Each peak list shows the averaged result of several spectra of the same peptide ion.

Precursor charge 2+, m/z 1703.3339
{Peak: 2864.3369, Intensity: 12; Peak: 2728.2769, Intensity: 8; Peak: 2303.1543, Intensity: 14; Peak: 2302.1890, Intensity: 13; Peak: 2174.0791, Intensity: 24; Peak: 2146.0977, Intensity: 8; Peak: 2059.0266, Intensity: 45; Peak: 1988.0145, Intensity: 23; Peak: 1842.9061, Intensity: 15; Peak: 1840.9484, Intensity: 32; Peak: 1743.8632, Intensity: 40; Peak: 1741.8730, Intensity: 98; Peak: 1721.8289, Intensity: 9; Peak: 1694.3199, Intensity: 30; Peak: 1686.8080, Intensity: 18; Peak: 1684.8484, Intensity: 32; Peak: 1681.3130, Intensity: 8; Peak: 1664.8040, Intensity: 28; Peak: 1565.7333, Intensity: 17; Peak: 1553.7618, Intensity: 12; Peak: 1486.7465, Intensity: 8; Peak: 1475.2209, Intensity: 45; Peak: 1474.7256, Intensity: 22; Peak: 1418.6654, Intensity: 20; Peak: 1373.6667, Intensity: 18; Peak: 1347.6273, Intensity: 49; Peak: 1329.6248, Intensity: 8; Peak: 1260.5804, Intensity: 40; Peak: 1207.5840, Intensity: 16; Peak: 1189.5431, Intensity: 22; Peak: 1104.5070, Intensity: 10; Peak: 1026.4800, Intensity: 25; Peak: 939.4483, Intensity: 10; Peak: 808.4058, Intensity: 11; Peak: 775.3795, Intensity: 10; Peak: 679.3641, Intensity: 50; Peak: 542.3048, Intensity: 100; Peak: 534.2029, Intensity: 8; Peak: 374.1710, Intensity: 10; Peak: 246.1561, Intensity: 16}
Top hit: AVEGTPFEC[+57.0215]LKDAFVGPTLIAYSMEHPGAAAR (confidence 0.99)
Modifications: carbamidomethylation on C9; Intensity explained: 81%; Backbone bonds with an ion: 19 of 31; From protein: Large ribosomal subunit protein uL10 (rplJ, P0A7J3); Residues: 63-94
What each peak is:
246.1561 y2
374.1710 int(PFE)
534.2029 int(PFEC[+57.0215])
542.3048 y6
679.3641 y7
775.3795 int(PFEC[+57.0215]LK)
808.4058 y8
939.4483 y9
1026.4800 y10
1104.5070 b10
1189.5431 y11
1260.5804 y12
1329.6248 b12-H2O
1347.6273 b12
1373.6667 y13
1418.6654 b13
1474.7256 y27 2+
1475.2209 y27 2+ iso1
1486.7465 y14
1553.7618 y29 2+
1565.7333 b14
1664.8040 b15
1684.8484 y16
1694.3199 prec-H2O 2+
1721.8289 b16
1741.8730 y17
1840.9484 y18
1988.0145 y19
2146.0977 b20
2174.0791 y21

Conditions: organism=Escherichia coli. Acquired with HCD fragmentation.